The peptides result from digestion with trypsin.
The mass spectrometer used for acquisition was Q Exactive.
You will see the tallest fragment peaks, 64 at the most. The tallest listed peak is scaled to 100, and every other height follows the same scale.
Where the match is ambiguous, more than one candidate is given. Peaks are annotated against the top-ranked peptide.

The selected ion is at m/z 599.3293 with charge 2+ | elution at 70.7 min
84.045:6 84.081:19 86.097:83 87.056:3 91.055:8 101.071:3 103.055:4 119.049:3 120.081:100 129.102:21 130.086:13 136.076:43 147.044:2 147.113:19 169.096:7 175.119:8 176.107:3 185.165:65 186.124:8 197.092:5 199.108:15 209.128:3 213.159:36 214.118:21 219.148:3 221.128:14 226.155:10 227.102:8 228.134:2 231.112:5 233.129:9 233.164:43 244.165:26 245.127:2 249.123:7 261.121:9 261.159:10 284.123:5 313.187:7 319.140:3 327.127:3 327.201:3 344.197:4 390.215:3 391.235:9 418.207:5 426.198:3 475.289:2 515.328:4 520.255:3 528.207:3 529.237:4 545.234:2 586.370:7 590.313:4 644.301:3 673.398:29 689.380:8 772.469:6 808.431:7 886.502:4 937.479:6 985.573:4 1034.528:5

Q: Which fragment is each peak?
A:
y1+: 147.113
y4+: 475.289
y5+: 590.313
y6+: 689.380
b2+: 261.159
y1-H2O+: 129.102
y1-NH3+: 130.086
b3-H2O+: 344.197
a2+: 233.164
imm. Q-NH3: 84.045
imm. K-NH3: 84.081
imm. L/I: 86.097
imm. Q: 101.071
imm. F: 120.081

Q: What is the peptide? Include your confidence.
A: LFTFVDQTVK - 99%
Probably mixed in: VIVNVSALNIR, 2+, precursor 599.37. Ions: y1+ 175.119, b2+ 213.159, y4+ 515.328, y5+ 586.370, y6+ 673.398, y7+ 772.469, y9+ 985.573